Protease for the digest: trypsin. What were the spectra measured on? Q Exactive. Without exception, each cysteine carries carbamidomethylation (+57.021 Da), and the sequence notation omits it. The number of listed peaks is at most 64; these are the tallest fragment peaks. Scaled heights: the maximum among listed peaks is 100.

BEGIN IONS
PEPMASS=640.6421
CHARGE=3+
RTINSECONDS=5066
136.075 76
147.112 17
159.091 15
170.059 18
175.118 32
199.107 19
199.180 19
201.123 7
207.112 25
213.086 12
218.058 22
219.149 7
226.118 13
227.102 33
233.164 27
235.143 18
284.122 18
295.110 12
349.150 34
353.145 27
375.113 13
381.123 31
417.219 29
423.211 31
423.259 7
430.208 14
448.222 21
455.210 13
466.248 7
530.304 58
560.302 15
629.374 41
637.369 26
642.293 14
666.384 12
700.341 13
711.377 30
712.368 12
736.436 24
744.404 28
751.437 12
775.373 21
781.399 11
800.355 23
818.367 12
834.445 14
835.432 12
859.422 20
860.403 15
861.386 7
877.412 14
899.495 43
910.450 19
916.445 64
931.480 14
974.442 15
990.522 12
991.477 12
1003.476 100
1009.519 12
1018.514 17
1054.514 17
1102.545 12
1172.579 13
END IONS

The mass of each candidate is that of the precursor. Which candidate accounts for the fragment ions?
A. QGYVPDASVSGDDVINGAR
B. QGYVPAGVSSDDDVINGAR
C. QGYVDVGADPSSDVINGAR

Answer: A
Matched b and y ion counts: 12 for A, 9 for B and 7 for C.

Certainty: 99%
Identified fragments:
m/z 136.075: imm(Y)
m/z 175.118: y1
m/z 213.086: internal PD
m/z 284.122: internal PDA
m/z 349.150: b3
m/z 375.113: internal SGDD
m/z 417.219: y4
m/z 430.208: b4-H2O
m/z 448.222: b4
m/z 530.304: y5
m/z 629.374: y6
m/z 642.293: b6-H2O
m/z 744.404: y7
m/z 800.355: b8-H2O
m/z 818.367: b8
m/z 859.422: y8
m/z 916.445: y9
m/z 1003.476: y10
m/z 1102.545: y11